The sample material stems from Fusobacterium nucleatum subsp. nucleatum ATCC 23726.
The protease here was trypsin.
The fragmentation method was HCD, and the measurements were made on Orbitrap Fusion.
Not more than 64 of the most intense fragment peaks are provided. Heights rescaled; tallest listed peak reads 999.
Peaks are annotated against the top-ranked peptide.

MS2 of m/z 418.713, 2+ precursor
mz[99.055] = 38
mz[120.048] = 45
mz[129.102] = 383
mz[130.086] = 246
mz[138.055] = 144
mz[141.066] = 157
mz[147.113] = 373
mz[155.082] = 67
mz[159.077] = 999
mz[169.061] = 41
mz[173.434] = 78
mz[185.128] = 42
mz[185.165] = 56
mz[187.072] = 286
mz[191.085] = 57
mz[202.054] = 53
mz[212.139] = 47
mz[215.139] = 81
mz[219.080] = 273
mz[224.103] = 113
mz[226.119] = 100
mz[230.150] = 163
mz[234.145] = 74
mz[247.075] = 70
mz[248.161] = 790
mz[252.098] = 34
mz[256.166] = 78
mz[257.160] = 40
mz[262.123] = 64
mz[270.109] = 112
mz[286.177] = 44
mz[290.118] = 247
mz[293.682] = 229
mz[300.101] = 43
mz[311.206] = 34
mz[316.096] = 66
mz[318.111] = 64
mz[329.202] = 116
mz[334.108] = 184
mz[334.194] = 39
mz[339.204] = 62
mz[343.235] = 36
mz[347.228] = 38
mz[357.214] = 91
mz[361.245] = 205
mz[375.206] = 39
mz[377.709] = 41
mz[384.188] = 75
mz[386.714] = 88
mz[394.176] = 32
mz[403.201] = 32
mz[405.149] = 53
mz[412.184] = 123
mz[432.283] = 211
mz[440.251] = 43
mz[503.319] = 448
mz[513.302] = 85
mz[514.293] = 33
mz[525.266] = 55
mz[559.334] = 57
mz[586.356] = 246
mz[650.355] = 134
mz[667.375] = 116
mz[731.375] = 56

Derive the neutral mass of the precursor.
835.411 Da, i.e. (m/z − 1.00728) × 2.

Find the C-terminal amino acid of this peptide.
Lysine [K].

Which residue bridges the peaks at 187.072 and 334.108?
Measured gap 147.036 versus residue mass 147.035: a match to methionine (M) with oxidation.

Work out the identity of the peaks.
147.113: y1
248.161: y2
361.245: y3
432.283: y4
503.319: y5
650.355: y6
187.072: b2
334.108: b3
129.102: y1-H2O
130.086: y1-NH3
230.150: y2-H2O
343.235: y3-H2O
586.356: y6-CH4SO
169.061: b2-H2O
270.109: b3-CH4SO
316.096: b3-H2O
412.184: b5-CH4SO
525.266: b6-CH4SO
159.077: a2
386.714: prec-CH4SO++
185.128: internal AI
191.085: internal AM(+15.99)-CO
215.139: internal IT
219.080: internal AM(+15.99)
256.166: internal AAI
286.177: internal AIT
290.118: internal AM(+15.99)A
357.214: internal AAIT
403.201: internal M(+15.99)AAI

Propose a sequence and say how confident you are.
DAM(+15.99)AAITK (almost certain)

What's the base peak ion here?
The ion a2 gives the peak at m/z 159.077; it corresponds to the first 2 residues (DA), charge 1+, minus CO.

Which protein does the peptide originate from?
Protein RecA (recA, Q8RFY0), residues 26 to 33.

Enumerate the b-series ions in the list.
b2 and b3.

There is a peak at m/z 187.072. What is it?
The m/z 187.072 peak is b2, meaning the first 2 residues (DA), charge 1+.